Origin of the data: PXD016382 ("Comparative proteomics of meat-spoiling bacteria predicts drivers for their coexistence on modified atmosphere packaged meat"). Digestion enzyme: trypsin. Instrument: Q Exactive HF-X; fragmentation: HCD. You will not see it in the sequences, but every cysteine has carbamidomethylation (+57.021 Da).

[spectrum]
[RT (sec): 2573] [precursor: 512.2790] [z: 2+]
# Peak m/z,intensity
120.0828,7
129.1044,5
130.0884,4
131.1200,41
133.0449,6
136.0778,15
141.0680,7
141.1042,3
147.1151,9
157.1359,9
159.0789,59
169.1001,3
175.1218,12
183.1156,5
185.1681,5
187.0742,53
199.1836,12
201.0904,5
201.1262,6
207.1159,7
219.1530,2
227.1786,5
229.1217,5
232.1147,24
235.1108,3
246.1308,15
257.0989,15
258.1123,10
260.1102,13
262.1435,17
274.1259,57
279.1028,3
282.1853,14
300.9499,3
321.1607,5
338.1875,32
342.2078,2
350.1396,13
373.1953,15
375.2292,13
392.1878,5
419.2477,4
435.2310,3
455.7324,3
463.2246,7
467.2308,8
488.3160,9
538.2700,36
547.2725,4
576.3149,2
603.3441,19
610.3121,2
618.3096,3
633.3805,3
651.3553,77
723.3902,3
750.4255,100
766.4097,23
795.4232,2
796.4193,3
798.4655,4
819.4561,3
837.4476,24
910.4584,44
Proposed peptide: ICVLAEYR (0.90)
PTMs: only the fixed ones
Chemical formula: C45H74N12O13S
Theoretical neutral mass: 1022.5219 Da
Mass error: +21.0 ppm
Explained intensity: 50%
Cleavages seen: 7 of 7
Order taken from the database: none
Ions assigned: 133.04 -> Imm-C(cam) | 136.08 -> Imm-Y | 175.12 -> y1 | 201.09 -> int(AE) | 232.11 -> int(CV-CO) | 246.13 -> a2 | 260.11 -> int(CV) | 274.13 -> b2 | 321.16 -> y2-NH3 | 338.19 -> y2 | 373.20 -> b3 | 455.73 -> y7²⁺ | 467.23 -> y3 | 538.27 -> y4 | 651.36 -> y5 | 750.43 -> y6 | 910.46 -> y7
Likely also present: DAAYDIIDK, 2+, precursor 512.26. Ions: 147.12 -> y1 | 187.07 -> b2 | 258.11 -> b3 | 262.14 -> y2 | 375.23 -> y3 | 488.32 -> y4 | 603.34 -> y5 | 766.41 -> y6 | 837.45 -> y7